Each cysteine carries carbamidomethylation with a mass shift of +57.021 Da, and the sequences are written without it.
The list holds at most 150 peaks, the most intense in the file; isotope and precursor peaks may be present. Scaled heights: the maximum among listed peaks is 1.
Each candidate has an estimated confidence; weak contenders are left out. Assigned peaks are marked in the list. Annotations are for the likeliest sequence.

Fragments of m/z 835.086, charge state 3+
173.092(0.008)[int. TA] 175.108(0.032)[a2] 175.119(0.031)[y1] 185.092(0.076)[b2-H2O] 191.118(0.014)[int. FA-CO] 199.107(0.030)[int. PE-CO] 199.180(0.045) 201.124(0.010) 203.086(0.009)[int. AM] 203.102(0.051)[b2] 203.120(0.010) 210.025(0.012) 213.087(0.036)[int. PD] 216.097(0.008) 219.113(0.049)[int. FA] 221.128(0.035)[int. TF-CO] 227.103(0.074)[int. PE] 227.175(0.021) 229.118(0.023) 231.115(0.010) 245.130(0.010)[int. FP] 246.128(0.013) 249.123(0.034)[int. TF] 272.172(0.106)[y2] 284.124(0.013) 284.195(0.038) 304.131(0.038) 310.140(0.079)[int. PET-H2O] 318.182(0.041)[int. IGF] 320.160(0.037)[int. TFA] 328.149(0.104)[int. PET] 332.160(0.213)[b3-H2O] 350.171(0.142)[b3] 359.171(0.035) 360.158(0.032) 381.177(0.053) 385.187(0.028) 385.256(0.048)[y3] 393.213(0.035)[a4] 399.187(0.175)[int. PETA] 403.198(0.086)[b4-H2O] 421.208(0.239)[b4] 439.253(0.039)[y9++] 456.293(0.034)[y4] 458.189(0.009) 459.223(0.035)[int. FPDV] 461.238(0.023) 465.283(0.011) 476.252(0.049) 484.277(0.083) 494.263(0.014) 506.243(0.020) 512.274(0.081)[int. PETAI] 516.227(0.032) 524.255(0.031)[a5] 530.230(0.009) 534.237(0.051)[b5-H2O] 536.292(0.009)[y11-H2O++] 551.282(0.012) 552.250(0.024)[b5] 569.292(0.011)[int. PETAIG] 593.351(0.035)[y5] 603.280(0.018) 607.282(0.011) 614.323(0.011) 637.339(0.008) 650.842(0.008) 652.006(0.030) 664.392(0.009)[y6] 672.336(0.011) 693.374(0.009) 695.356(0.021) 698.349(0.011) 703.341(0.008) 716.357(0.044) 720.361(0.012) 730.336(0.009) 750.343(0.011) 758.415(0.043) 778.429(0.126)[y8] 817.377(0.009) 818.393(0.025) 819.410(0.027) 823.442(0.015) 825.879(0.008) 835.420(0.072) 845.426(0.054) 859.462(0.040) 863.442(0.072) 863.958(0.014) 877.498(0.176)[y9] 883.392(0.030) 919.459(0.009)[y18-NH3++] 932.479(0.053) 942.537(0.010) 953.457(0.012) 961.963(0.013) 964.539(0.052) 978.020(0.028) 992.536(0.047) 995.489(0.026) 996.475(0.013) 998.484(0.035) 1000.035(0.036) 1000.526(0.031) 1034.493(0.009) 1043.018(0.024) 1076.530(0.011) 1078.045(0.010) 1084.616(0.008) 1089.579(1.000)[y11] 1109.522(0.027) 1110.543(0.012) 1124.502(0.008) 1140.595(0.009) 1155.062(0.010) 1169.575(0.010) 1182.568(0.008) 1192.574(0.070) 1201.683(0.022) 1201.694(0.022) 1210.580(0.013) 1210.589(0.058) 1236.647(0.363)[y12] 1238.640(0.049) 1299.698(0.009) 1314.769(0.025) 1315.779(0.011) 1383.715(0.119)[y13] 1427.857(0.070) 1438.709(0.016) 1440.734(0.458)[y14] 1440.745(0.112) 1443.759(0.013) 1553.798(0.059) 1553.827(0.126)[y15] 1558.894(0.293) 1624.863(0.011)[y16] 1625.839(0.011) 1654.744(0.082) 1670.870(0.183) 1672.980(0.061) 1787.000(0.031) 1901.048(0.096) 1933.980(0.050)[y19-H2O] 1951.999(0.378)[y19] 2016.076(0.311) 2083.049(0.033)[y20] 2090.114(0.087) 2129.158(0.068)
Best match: TTFAMPETAIGFFPDVGGAHALPR (99%)
Mods: none | Elemental formula: C115H171N29O32S | Calculated monoisotopic mass: 2502.2366 Da | Intensity explained: 58% | Source protein: 3-hydroxyisobutyryl-CoA hydrolase, mitochondrial (NEMVEDRAFT_v1g158887, A7RHZ5) | Protein positions: 163-186 | Measured neutral mass: 2502.236 Da | Residues the ladder does not order: P6-T8, P14-D15

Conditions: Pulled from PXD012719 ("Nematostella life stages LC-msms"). Sample: Nematostella vectensis. Protein cleavage by trypsin. The instrument was Q Exactive. Fragments with a clear isotope pattern were recalculated as singly charged ions.